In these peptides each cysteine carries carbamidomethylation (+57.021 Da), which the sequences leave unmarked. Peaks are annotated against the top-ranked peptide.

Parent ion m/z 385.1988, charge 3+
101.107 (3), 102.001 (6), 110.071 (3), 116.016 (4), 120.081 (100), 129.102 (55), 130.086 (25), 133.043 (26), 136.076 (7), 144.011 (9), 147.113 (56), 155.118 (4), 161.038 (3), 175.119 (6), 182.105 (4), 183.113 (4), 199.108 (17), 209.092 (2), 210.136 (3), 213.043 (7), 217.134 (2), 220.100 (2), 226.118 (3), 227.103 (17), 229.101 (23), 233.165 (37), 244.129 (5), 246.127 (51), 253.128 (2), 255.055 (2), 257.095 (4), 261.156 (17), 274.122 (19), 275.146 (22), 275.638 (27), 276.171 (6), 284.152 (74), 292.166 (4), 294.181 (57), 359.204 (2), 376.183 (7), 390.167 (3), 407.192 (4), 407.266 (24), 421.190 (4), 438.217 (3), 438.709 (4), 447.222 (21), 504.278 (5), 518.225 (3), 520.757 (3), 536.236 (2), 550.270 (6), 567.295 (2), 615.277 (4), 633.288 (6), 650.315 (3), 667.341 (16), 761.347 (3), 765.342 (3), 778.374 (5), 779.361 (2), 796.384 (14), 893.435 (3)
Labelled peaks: 147.113 [y1 +K], 376.183 [y3 +DN], 504.278 [y4 +K], 667.341 [y5 +Y], 796.384 [y6 +E], 520.757 [y8(2+) +FP], 650.315 [b5], 893.435 [b7 +KD], 447.222 [b7(2+)], 129.102 [y1-H2O], 130.086 [y1-NH3], 244.129 [y2-NH3], 778.374 [y6-H2O], 779.361 [y6-NH3], 438.217 [b7-H2O(2+)], 438.709 [b7-NH3(2+)], 233.165 [a2], 390.167 [internal PEY], 407.192 [internal YKD], 536.236 [internal EYKD], 633.288 [internal PEYKD], 101.107 [immonium K], 120.081 [immonium F], 136.076 [immonium Y]
Ranked matches:
#1 LFPEYKDNK (highly likely)
Modifications: none
Chemical formula: C54H80N12O16
From protein: Lysosomal protective protein (Ctsa, P16675)
Observed mass: 1152.575 Da
Order not shown by the fragments: F2-P3

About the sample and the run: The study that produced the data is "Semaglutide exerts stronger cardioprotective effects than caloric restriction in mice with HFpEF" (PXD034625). Species sampled: Mus musculus. Proteins from plasma digested with trypsin, peptides fractionated offline (Dionex Ultimate 3000), separated by Easy-nLC 1200 and measured on Orbitrap Exploris 480 or Q Exactive HF; DDA library runs, DIA for samples. The digesting enzyme was trypsin. Fragmentation was carried out by HCD.